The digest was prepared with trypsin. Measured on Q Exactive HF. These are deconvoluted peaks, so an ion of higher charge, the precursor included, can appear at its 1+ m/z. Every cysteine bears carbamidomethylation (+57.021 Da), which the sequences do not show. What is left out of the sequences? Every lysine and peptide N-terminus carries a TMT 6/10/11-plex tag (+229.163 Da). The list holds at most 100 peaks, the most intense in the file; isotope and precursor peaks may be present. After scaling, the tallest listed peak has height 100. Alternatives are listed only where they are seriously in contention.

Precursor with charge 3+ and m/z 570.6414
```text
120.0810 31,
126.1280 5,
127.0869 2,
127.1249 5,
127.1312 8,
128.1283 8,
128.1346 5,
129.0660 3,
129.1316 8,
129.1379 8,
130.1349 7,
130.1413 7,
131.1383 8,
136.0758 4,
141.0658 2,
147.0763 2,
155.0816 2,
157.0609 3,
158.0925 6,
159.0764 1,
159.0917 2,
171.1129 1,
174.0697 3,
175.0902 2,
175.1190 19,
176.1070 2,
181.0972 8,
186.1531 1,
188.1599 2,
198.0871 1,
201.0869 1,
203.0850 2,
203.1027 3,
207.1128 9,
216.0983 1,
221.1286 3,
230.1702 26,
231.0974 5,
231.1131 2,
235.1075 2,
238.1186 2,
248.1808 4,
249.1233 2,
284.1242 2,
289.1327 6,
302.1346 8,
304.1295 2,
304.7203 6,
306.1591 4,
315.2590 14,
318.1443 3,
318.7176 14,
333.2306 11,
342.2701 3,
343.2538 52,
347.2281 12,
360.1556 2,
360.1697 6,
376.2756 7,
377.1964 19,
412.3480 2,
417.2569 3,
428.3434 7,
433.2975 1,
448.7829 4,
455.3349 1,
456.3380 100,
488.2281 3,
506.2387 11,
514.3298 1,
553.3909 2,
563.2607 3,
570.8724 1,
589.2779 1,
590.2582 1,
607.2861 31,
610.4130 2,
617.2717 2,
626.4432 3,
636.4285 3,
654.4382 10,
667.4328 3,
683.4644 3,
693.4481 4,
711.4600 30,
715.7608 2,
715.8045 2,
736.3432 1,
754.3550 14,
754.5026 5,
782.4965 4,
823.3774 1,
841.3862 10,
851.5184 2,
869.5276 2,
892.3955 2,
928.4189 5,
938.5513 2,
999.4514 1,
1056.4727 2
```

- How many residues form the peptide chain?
  Residues: 14.

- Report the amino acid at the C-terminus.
  That is arginine (R).

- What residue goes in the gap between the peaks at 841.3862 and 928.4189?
  The match is serine (S): gap 87.0327, residue mass 87.0320.

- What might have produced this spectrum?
  ILPTGASSFTEAMR
How sure: 99%

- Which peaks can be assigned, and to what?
  120.0810: immonium F
126.1280: tag reporter
127.1249: tag reporter
127.1312: tag reporter
128.1283: tag reporter
128.1346: tag reporter
129.0660: internal-GA
129.1316: tag reporter
129.1379: tag reporter
130.1349: tag reporter
130.1413: tag reporter
131.1383: tag reporter
141.0658: internal-TG-H2O
158.0925: y1-NH3
159.0764: internal-TG
175.0902: internal-AM-CO
175.1190: y1
198.0871: internal-GAS-H2O
201.0869: internal-EA
203.0850: internal-AM
203.1027: internal-TE-CO
207.1128: internal-SF-CO
216.0983: internal-GAS
221.1286: internal-FT-CO
230.1702: whole tag
231.0974: internal-TE
231.1131: internal-FT-H2O
235.1075: internal-SF
249.1233: internal-FT
284.1242: internal-TEA-H2O
289.1327: y2-NH3
302.1346: internal-TEA
306.1591: y2
315.2590: a1
343.2538: b1
360.1697: y3-NH3
377.1964: y3
428.3434: a2
456.3380: b2
488.2281: y4-H2O
506.2387: y4
553.3909: b3
589.2779: y5-H2O
590.2582: y5-NH3
607.2861: y5
626.4432: a4
636.4285: b4-H2O
654.4382: b4
683.4644: a5
693.4481: b5-H2O
711.4600: b5
736.3432: y6-H2O
754.3550: y6
754.5026: a6
782.4965: b6
823.3774: y7-H2O
841.3862: y7
851.5184: b7-H2O
869.5276: b7
928.4189: y8
938.5513: b8-H2O
999.4514: y9
1056.4727: y10

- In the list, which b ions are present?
  b1, b2, b3, b4, b5, b6 and b7.

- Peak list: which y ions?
  y1, y2, y3, y4, y5, y6, y7, y8, y9 and y10.